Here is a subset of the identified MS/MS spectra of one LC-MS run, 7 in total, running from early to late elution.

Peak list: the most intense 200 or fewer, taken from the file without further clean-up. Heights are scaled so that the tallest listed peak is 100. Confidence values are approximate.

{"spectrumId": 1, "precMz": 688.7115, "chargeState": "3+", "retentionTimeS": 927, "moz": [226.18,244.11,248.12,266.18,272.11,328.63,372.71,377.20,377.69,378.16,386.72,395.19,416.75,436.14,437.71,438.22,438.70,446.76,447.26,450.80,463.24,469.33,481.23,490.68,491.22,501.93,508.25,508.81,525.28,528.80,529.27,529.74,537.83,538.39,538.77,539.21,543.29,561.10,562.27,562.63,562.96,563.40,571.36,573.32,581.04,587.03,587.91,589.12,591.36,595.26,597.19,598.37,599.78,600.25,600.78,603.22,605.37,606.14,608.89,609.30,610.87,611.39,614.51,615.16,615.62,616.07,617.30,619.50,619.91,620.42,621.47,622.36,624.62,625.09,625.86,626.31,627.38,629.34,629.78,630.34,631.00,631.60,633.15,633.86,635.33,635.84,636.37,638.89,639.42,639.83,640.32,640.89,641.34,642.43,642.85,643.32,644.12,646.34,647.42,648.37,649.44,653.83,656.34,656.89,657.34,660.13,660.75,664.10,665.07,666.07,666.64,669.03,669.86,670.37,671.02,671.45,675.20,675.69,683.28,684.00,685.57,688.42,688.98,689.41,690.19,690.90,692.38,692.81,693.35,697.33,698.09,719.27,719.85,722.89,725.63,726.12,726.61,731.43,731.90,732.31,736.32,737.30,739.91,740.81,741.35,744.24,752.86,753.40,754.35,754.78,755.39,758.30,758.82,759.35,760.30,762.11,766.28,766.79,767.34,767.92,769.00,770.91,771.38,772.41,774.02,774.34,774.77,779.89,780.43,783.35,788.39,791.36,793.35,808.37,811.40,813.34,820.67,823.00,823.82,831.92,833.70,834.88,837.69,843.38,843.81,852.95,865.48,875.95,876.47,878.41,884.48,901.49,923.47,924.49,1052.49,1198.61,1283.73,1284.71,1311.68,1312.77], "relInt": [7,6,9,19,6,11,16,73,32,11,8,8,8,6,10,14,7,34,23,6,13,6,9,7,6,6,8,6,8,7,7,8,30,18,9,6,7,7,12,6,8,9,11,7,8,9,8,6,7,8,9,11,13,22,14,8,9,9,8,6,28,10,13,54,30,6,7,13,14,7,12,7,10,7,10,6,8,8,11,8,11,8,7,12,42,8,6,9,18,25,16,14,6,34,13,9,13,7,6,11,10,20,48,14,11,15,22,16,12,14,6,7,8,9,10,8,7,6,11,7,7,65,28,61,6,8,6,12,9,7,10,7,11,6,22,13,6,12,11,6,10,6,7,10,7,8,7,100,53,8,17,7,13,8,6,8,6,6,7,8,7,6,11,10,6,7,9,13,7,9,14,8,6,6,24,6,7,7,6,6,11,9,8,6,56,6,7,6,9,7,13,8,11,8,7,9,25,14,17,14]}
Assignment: IKERVEEKEGIPPQQQR, probability 0.90
Calculated mass: 2063.1124 Da; Protein match: Ubiquitin-like protein NEDD8 (NEDD8, Q15843)
Ions assigned:
- y6, 753.40
- y6++, 377.20
- y6 M+1, 754.35
- y5, 656.34
- b11, 1311.68
- b11 M+1, 1312.77
- b10++, 599.78
- b7, 884.48
- y12++, 719.85
- b9++, 571.36
- y8, 923.47
- b10, 1198.61
- y9, 1052.49

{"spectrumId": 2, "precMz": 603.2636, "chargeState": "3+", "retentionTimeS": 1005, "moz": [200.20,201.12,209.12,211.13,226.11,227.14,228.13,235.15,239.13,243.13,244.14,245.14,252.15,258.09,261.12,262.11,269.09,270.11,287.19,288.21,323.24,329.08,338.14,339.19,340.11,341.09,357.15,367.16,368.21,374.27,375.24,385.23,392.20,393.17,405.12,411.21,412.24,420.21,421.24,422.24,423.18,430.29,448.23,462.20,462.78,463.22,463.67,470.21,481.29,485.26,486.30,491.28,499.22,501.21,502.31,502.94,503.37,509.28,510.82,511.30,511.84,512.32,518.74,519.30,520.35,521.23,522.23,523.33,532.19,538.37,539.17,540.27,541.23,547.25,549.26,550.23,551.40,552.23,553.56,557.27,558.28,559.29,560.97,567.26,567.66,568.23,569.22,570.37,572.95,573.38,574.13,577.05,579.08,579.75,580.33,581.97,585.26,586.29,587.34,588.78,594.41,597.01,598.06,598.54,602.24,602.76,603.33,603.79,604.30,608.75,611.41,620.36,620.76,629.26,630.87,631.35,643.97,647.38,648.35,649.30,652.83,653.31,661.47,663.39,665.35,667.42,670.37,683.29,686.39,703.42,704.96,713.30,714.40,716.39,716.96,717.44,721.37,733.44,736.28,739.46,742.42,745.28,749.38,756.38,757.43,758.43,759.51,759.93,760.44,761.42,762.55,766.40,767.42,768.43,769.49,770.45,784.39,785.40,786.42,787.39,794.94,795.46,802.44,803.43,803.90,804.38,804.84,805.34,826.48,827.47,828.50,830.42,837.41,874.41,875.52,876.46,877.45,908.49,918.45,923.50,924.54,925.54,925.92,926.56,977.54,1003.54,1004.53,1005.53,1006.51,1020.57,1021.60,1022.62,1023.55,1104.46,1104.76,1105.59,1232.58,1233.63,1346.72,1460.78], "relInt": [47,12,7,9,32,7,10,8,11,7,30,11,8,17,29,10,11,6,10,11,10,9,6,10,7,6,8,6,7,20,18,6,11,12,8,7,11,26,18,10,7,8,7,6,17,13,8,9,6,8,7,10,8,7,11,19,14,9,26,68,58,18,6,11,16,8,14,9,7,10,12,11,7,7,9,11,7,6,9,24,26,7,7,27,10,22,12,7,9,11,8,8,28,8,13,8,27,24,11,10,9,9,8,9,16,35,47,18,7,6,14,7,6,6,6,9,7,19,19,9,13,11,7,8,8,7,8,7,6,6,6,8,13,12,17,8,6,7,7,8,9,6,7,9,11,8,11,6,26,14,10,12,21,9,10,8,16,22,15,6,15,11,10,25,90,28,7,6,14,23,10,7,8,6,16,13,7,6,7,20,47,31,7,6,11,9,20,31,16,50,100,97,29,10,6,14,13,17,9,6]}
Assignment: MANGGGGGGGSSGGGGGGGGSSLR, probability 0.90
Calculated mass: 1806.7663 Da; Protein match: Calcium-activated potassium channel subunit alpha-1 (KCNMA1, Q12791)
Ions assigned:
- y13, 1005.53
- y10, 804.38
- b8-NH3, 585.26
- b11 or y22++, 803.43
- b14, 1004.53
- b4 or y9++, 374.27
- b14++, 502.94
- y13 M+1, 1006.51
- b18, 1232.58
- b10, 716.39
- y2, 288.21
- y5, 519.30
- b6-H2O, 470.21
- y12, 918.45
- y4, 462.20

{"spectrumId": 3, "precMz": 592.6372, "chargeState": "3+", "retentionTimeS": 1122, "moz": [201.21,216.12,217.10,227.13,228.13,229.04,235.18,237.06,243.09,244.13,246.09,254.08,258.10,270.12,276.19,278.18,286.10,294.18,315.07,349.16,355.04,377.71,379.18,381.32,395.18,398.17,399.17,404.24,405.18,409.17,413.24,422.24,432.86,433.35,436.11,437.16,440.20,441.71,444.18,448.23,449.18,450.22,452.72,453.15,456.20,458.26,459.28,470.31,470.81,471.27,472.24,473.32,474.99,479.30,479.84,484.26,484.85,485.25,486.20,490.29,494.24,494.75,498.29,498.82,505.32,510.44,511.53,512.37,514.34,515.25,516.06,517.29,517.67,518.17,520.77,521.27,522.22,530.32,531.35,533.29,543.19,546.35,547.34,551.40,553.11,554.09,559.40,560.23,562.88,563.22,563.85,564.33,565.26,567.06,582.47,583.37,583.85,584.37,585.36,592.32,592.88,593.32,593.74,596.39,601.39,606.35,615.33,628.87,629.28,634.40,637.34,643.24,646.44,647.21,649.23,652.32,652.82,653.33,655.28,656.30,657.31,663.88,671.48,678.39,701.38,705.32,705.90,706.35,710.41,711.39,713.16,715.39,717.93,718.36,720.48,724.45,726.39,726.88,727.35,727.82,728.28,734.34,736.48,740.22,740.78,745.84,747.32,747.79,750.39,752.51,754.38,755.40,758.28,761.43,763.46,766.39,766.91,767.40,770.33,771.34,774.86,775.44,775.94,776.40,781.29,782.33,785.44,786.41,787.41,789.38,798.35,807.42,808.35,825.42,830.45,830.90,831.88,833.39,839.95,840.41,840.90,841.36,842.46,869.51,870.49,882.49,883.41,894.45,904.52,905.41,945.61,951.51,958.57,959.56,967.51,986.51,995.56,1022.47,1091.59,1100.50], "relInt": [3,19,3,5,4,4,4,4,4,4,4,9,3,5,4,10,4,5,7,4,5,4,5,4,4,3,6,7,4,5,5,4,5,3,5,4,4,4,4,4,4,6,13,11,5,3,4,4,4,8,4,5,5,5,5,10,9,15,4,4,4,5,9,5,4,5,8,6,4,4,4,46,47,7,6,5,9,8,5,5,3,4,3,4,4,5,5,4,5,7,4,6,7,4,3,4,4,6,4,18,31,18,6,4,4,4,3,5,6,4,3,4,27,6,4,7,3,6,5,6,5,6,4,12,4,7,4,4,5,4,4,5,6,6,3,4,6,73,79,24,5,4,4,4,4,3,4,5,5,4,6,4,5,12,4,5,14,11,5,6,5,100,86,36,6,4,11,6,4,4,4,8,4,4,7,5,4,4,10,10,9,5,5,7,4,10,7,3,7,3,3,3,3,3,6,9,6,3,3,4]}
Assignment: PGKLRSDAGLESDTAMK, probability 0.90
Calculated mass: 1774.8883 Da; Protein match: Nucleolar RNA helicase 2 (DDX21, Q9NR30)
Ions assigned:
- y16++, 840.41
- b9, 882.49
- y2, 278.18
- b10++, 498.29
- y5, 565.26
- y6, 652.32
- b9 M+1, 883.41
- y7, 781.29
- b7, 754.38
- y4, 450.22
- b10, 995.56
- y3, 349.16
- b8, 825.42
- y7 M+1, 782.33
- y10, 1022.47
- y8, 894.45

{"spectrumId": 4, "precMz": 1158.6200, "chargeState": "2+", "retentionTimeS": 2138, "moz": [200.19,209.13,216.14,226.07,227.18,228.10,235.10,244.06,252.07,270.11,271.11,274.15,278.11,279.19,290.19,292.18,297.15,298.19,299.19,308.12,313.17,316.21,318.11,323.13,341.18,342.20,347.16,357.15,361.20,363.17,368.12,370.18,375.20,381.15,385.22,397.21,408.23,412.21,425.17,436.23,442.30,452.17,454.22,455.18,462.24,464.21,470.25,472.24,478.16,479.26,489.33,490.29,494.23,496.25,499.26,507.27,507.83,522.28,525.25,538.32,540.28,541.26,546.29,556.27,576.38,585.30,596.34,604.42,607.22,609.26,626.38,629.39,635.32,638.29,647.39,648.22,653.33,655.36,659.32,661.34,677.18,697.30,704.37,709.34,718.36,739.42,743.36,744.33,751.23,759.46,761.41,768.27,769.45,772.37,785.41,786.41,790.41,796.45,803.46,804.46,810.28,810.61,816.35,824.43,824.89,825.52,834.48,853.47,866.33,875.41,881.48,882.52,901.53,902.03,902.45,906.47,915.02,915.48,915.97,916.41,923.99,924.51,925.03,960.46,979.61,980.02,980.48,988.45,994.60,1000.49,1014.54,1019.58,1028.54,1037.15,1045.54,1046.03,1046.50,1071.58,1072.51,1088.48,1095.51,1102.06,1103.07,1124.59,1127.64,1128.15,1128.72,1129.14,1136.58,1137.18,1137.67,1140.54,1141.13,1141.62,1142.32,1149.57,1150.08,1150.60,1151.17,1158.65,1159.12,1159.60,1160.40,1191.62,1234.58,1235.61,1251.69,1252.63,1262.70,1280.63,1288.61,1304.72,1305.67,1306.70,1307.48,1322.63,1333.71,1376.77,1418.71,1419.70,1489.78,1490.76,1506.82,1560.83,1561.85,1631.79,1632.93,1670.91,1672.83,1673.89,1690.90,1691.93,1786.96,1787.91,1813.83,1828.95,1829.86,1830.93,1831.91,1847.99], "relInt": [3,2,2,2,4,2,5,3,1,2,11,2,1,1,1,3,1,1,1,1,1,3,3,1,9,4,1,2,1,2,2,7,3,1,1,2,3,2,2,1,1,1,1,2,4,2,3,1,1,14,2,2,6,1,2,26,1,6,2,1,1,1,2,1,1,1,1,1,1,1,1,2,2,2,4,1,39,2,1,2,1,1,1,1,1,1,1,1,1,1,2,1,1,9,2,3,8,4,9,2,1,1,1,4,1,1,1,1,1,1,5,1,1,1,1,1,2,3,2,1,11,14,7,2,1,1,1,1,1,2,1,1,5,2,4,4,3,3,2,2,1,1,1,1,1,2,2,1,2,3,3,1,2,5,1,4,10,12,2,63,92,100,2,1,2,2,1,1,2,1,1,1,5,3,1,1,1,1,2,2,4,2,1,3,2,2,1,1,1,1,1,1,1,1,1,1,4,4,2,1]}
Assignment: IINEPTAAAIAYGLDRTGKGER, probability 0.90
Calculated mass: 2315.2234 Da; Protein match: Heat shock 70 kDa protein 1A (HSPA1A, P0DMV8)
Ions assigned:
- p-NH3++, 1150.60
- y18++, 923.99
- b3, 341.18
- y7, 803.46
- y12-NH3, 1305.67
- b9, 881.48
- y20++, 1045.54
- b2, 227.18
- y18-NH3, 1829.86
- y18-NH3 M+1, 1830.93
- y6, 647.39
- p-H2O++, 1149.57
- y14-NH3, 1489.78
- y7-NH3, 786.41
- y12-NH3 M+1, 1306.70
- b4, 470.25
- y7 M+1, 804.46
- y6-H2O, 629.39
- y4, 489.33
- y14-NH3 M+1, 1490.76
- b2-H2O, 209.13
- y5, 546.29
- y10, 1088.48
- y6 M+1, 648.22
- b9 M+1, 882.52
- b4-H2O, 452.17
- b10, 994.60
- y3, 361.20
- b7, 739.42
- a4, 442.30
- y12-H2O, 1304.72
- a3, 313.17
- y14, 1506.82
- y18-H2O, 1828.95
- y11, 1251.69
- a9, 853.47
- b3-H2O, 323.13
- y12, 1322.63
- y11 M+1, 1252.63

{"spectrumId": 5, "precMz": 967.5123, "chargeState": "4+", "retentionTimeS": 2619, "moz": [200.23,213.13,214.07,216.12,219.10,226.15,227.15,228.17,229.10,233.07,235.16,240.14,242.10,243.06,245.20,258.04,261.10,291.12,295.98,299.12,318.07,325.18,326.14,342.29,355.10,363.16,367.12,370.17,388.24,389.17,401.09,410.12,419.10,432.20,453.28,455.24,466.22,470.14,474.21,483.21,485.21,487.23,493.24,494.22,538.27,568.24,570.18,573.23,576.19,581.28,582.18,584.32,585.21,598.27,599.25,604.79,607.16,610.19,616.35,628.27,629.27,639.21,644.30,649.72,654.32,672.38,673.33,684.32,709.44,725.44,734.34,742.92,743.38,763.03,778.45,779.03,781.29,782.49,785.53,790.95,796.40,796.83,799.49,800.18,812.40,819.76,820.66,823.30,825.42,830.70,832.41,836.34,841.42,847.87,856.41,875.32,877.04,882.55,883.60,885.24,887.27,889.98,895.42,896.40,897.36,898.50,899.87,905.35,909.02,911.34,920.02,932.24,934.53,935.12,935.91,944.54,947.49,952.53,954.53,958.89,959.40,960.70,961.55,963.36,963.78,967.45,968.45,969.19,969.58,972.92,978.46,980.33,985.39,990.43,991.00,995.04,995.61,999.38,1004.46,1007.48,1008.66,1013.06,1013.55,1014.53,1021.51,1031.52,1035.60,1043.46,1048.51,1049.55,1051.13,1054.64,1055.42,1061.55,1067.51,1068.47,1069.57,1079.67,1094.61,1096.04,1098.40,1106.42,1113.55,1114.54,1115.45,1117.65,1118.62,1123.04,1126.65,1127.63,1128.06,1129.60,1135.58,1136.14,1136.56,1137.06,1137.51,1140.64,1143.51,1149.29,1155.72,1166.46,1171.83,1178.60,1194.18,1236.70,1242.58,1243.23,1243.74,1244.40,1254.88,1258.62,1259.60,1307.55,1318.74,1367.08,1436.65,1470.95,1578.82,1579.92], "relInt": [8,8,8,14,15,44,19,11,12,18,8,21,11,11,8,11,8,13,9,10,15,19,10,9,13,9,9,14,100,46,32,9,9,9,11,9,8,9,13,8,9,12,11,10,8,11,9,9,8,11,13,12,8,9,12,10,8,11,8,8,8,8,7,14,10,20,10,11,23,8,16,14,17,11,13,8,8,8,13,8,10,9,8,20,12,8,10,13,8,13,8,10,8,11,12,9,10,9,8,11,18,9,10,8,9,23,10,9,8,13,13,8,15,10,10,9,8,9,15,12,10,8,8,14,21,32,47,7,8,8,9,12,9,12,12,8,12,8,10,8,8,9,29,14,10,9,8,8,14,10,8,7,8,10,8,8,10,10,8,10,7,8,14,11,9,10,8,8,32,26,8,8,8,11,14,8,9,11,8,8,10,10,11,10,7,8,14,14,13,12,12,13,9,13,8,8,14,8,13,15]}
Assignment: AMDTPKPAVSDEKNINTFVETPVQKLDLLGNLPGSK, probability 0.99
Calculated mass: 3866.0136 Da; Protein match: Proliferation marker protein Ki-67 (MKI67, P46013)
Ions assigned:
- y4, 388.24
- b4-H2O, 401.09
- y11, 1126.65
- y10, 1013.55
- y11 M+1, 1127.63
- y9, 898.50
- y7, 672.38
- b3, 318.07
- y18++, 954.53
- y2-H2O, 216.12
- b23++, 1243.23
- y10 M+1, 1014.53
- b12, 1242.58
- b11, 1113.55
- y4-H2O, 370.17
- y15, 1578.82
- y8, 785.53
- y3, 291.12
- b8, 812.40
- b11 M+1, 1114.54
- y7 M+1, 673.33
- y7-H2O or b18+++, 654.32
- b4, 419.10
- y6-NH3, 598.27
- y12-H2O, 1236.70
- b15++, 799.49
- y21++, 1135.58
- b20++, 1094.61
- a6, 616.35
- y5-H2O, 483.21
- b6, 644.30

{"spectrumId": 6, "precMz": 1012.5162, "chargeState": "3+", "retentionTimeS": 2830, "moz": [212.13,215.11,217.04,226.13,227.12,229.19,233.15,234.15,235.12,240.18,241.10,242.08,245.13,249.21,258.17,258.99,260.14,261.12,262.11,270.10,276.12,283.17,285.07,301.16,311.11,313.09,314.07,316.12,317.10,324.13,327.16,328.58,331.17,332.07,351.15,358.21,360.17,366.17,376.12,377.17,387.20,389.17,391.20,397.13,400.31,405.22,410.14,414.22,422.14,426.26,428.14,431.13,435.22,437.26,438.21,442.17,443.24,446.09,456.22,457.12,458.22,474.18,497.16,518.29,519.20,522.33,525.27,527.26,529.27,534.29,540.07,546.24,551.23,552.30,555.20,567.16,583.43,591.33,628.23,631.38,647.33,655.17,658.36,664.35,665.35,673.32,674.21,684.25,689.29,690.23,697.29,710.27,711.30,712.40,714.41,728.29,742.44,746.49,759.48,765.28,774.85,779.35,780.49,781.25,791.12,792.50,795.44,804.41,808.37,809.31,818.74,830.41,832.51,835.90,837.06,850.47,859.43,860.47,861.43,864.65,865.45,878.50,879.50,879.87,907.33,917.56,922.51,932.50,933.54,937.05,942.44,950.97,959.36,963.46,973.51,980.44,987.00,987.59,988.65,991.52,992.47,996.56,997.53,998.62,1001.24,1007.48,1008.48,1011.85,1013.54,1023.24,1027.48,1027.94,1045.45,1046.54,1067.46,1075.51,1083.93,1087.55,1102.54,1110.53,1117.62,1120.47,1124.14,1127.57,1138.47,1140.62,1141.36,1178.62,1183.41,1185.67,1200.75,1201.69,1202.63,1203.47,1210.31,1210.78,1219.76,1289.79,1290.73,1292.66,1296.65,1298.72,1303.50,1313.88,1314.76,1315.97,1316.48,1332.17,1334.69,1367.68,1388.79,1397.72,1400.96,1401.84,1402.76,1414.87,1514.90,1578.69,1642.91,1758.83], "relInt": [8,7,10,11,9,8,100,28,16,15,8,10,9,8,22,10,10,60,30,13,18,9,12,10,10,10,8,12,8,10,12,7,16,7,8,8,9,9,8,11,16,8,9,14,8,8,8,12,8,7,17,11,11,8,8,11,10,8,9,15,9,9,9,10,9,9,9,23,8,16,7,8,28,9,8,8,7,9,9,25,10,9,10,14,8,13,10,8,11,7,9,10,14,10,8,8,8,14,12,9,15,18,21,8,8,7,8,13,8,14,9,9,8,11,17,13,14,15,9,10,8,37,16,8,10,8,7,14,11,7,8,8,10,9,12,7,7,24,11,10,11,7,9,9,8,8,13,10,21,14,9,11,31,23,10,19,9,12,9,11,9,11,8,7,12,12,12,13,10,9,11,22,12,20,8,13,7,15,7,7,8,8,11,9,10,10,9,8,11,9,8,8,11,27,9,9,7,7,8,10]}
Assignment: FIIGSVSEDNSEDEISNLVKLDLLEEK, probability 0.90
Calculated mass: 3034.5234 Da; Protein match: Acetyl-CoA carboxylase 1 (ACACA, Q13085)
Ions assigned:
- a2, 233.15
- b2, 261.12
- b10-NH3, 1045.45
- y5, 631.38
- y8 or y17++, 987.59
- b10-NH3 M+1, 1046.54
- y2, 276.12
- y7, 859.43
- y6, 746.49
- b4, 431.13
- y12, 1400.96
- y4 or b5, 518.29
- y11 M+1, 1314.76
- y11, 1313.88
- b13++, 697.29
- b24++, 1316.48
- y3, 405.22
- y21++, 1210.31
- y14, 1642.91
- y11-NH3, 1296.65

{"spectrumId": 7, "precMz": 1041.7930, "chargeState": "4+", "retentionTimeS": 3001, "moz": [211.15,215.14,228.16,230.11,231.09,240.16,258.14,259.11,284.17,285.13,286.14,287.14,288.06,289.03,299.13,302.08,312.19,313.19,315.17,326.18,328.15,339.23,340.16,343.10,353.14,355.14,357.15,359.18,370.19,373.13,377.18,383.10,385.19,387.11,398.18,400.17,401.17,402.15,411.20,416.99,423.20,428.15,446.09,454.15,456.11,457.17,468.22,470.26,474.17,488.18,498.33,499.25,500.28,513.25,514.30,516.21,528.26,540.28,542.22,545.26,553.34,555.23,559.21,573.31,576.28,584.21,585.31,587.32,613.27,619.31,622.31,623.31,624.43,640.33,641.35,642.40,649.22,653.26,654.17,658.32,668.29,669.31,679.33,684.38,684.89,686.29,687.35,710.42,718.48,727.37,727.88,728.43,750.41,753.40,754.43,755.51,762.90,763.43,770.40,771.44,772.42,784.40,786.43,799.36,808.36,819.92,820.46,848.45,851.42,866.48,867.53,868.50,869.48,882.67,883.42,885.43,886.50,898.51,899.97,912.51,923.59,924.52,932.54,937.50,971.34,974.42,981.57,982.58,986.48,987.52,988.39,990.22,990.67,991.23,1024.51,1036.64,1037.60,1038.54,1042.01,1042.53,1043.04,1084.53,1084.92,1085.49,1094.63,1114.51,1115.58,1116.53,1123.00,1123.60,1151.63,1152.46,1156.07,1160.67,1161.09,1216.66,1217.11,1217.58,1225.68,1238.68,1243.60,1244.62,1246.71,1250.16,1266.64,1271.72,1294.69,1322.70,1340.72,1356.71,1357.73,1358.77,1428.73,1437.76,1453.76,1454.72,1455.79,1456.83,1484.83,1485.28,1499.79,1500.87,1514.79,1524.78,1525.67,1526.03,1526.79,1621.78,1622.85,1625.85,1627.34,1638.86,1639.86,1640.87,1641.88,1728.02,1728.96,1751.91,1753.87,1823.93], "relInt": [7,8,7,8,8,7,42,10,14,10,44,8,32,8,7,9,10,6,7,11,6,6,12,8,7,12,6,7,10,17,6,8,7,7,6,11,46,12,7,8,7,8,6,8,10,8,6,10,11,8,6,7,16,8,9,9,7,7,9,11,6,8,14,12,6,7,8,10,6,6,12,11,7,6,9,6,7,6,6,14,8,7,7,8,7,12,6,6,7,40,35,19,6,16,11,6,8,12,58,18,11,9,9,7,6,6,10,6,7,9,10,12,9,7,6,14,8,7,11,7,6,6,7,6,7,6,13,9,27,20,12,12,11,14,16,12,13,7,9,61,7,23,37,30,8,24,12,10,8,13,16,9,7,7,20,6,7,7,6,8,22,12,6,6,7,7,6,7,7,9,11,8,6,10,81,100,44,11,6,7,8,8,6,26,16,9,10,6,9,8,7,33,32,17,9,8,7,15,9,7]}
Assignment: VWDDGIIDPADTRLVLGLSFSAALNAPIEKTDFGIFRM, probability 0.99
Calculated mass: 4163.1402 Da; Protein match: Methylcrotonoyl-CoA carboxylase beta chain, mitochondrial (MCCC2, Q9HCC0)
Ions assigned:
- b13, 1454.72
- y12, 1453.76
- y6, 770.40
- b3, 401.17
- b13 M+1, 1455.79
- b2, 286.14
- a2, 258.14
- y12++, 727.37
- b13++, 727.88
- y14, 1638.86
- y14 M+1, 1639.86
- y2-H2O, 288.06
- y8, 986.48
- y13, 1524.78
- y9, 1114.51
- y10, 1243.60
- y8 M+1, 987.52
- y6 M+1, 771.44
- a3, 373.13
- y13 M+1, 1525.67
- y6-NH3, 753.40
- y15, 1751.91
- y18++, 991.23
- y7, 885.43
- a6, 658.32
- p-H2O++++, 1037.60
- y10 M+1, 1244.62
- b3 M+1, 402.15
- b5, 573.31
- b6, 686.29
- y9 M+1, 1115.58
- y10++, 622.31
- y5, 623.31
- a5, 545.26
- y5++, 312.19
- b4, 516.21
- b14++, 784.40
- y11, 1356.71
- b29++, 1526.03
- y30++, 1625.85
- b5-H2O, 555.23
- y7 M+1, 886.50
- b6-H2O, 668.29
- y13++, 762.90
- b7, 799.36
- y14-NH3, 1621.78
- y14++, 819.92
- b6 M+1, 687.35
- y10-H2O, 1225.68

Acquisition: The sample under study is from Homo sapiens. Proximity labeling with split TurboID in HEK293A cells co-transfected with NTD-RRP1B and CTD-PP1g, labeled with biotin for 4 h, to identify proteins near the RRP1B–PP1γ complex. Biotinylated proteins were affinity-purified and either digested on-bead or separated by SDS-PAGE. Proteolysis was carried out with trypsin. Setup: LTQ Orbitrap, HCD. Low-resolution MS/MS; allow 0.5 m/z on fragment masses.